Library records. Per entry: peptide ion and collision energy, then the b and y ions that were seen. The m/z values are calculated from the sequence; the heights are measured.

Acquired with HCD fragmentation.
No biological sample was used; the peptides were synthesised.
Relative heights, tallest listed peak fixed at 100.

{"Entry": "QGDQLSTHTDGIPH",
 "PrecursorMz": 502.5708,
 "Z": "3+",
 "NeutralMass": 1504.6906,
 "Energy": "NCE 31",
 "mz_values": [156.077, 186.087, 253.130, 301.114, 388.688, 423.235, 434.201, 439.212, 482.728, 538.262, 539.270, 570.749, 603.299, 629.289, 639.310, 660.813, 689.323, 776.369, 964.448],
 "intensity_values": [73, 3, 100, 31, 26, 7, 3, 17, 69, 13, 32, 2, 4, 3, 16, 4, 5, 5, 1],
 "ann": ["y1", "b2", "y2", "b3", "y7^2+", "y4", "b8^2+", "y8^2+", "y9^2+", "y5", "y10^2+", "b11^2+", "y11^2+", "b6", "y6", "y12^2+", "y13^2+", "y7", "y9"]}

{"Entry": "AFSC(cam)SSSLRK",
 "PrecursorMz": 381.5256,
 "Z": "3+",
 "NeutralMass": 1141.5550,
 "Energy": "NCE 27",
 "mz_values": [147.113, 219.113, 303.214, 339.201, 416.298, 419.216, 462.732, 503.330, 536.266, 590.362, 677.394, 837.425, 924.457],
 "intensity_values": [12, 12, 7, 6, 5, 33, 100, 13, 28, 30, 86, 14, 6],
 "ann": ["y1", "b2", "y2", "y6^2+", "y3", "y7^2+", "y8^2+", "y4", "y9^2+", "y5", "y6", "y7", "y8"]}

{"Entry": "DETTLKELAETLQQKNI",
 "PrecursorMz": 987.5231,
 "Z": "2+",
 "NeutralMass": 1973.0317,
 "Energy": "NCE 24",
 "mz_values": [245.077, 246.145, 346.124, 374.240, 447.172, 502.298, 560.256, 616.306, 630.357, 672.848, 688.351, 707.899, 736.878, 743.441, 764.441, 800.907, 814.965, 817.394, 844.489, 864.954, 865.488, 921.976, 930.010, 930.478, 973.531, 1001.515, 1044.568, 1130.558, 1157.652, 1231.605, 1286.695, 1344.689, 1414.790, 1472.748],
 "intensity_values": [7, 9, 6, 34, 11, 29, 15, 4, 17, 4, 4, 7, 4, 9, 7, 14, 12, 23, 25, 16, 27, 100, 31, 50, 22, 27, 24, 28, 13, 10, 16, 10, 8, 8],
 "ann": ["b2", "y2", "b3", "y3", "b4", "y4", "b5", "b11^2+", "y5", "b12^2+", "b6", "y12^2+", "b13^2+", "y6", "y13^2+", "b14^2+", "y14^2+", "b7", "y7", "b15^2+", "y15^2+", "b16^2+", "y16^2+", "b8", "y8", "b9", "y9", "b10", "y10", "b11", "y11", "b12", "y12", "b13"]}

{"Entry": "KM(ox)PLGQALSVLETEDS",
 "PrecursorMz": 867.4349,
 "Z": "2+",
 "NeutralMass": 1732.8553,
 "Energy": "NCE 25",
 "mz_values": [221.077, 276.138, 350.119, 451.167, 486.274, 521.292, 577.834, 580.210, 642.355, 671.354, 692.879, 693.294, 742.392, 757.400, 792.362, 814.914, 855.476, 879.394, 942.508, 1041.576, 1154.660, 1283.703],
 "intensity_values": [29, 57, 29, 57, 29, 29, 43, 43, 57, 29, 43, 43, 29, 29, 14, 100, 86, 29, 43, 100, 71, 57],
 "ann": ["y2", "b2", "y3", "y4", "b4", "b10^2+", "b11^2+", "y5", "b12^2+", "b6", "b13^2+", "y6", "b7", "b14^2+", "y7", "b15^2+", "b8", "y8", "b9", "b10", "b11", "b12"]}

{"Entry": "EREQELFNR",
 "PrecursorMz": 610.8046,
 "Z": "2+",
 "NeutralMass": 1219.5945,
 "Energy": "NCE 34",
 "mz_values": [175.119, 286.151, 289.162, 336.651, 393.193, 415.194, 436.230, 543.252, 546.283, 549.314, 672.295, 678.357, 785.379, 806.416, 932.447, 935.458, 1046.490],
 "intensity_values": [58, 15, 16, 5, 1, 10, 34, 10, 100, 50, 49, 28, 37, 29, 26, 52, 24],
 "ann": ["y1", "b2", "y2", "b5^2+", "b6^2+", "b3", "y3", "b4", "y8^2+", "y4", "b5", "y5", "b6", "y6", "b7", "y7", "b8"]}